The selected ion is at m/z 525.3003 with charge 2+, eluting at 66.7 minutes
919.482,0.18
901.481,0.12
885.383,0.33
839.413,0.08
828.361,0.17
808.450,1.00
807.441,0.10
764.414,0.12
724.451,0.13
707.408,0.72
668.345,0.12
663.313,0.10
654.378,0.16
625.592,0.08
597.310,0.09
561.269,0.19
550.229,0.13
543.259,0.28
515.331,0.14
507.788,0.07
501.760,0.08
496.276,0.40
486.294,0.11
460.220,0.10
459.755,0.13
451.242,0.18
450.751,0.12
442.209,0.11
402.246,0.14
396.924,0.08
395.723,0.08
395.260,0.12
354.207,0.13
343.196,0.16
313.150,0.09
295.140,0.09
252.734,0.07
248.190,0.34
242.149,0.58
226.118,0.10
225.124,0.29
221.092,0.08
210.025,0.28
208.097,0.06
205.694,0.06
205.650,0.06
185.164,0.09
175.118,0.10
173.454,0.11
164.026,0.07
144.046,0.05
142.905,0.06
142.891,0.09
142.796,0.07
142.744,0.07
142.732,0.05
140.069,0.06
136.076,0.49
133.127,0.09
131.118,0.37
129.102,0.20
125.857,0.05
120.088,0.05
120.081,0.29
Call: LQTPNTFPK(+4)
Confidence in the match: 95%
Modified residues: a SILAC label on K9
Elemental formula: C48H72[2H]4N12O14
Theoretical neutral mass: 1048.5855 Da
Mass error: +0.5 ppm
Bond coverage: 4 of 8
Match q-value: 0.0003
Taxon: Homo sapiens
Observed mass: 1048.586 Da
Fragment annotation:
imm F: 120.08
y1-H2O: 133.13
b2-NH3: 225.12
b2: 242.15
y2: 248.19
int(TPN-H2O): 295.14
int(TPN): 313.15
b3: 343.20
y6++: 354.21
y3: 395.26
y7-H2O++: 395.72
y8-H2O++: 459.76
int(PNTF): 460.22
y6: 707.41
y7: 808.45
y8-NH3: 919.48

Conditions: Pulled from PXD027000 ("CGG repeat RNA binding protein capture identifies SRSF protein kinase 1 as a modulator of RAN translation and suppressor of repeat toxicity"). Sample: Homo sapiens. Sample conditions: strain: HEK293T; material: cells; extract: FLAG pull-down of PP7-tagged RNA. The protein sample was treated with trypsin for digestion. Instrument: Orbitrap Fusion, HCD.